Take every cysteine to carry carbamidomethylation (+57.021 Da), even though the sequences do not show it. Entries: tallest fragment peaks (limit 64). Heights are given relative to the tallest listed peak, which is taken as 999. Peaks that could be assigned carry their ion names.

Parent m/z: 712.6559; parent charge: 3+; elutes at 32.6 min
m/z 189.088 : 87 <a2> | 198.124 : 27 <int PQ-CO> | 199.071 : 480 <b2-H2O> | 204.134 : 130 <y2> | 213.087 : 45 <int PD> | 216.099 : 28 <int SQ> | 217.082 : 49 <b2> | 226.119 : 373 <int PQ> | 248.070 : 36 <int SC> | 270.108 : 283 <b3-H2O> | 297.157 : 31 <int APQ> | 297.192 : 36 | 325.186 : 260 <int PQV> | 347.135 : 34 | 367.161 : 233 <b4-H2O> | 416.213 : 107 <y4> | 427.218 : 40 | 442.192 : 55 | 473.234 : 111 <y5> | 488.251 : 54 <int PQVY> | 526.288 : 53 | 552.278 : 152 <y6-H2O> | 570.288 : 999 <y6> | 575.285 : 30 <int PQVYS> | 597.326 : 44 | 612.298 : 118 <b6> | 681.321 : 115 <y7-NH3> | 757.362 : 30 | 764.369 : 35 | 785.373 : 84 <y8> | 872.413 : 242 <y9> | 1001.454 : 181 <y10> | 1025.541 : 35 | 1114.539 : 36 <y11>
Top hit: DTAPQVYSCLESSQPGPDGK (99%)
Modified residues: only the fixed ones
Calculated monoisotopic mass: 2134.9477 Da
Precursor mass error: -0.9 ppm
Share of listed intensity explained: 92%
Bond coverage: 10 of 19
Order not fixed by the main ion series: D1-T2, A3-V6, Y7-C9, S13-Q14, P17-D18, G19-K20

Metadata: Derived from Caulobacter vibrioides. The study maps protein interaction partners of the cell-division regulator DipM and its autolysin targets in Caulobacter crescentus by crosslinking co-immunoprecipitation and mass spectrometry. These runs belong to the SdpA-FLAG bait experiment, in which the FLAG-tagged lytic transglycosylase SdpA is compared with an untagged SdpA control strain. Peptides were produced with trypsin as the protease. Fragmentation by HCD; spectra measured on Q Exactive Plus.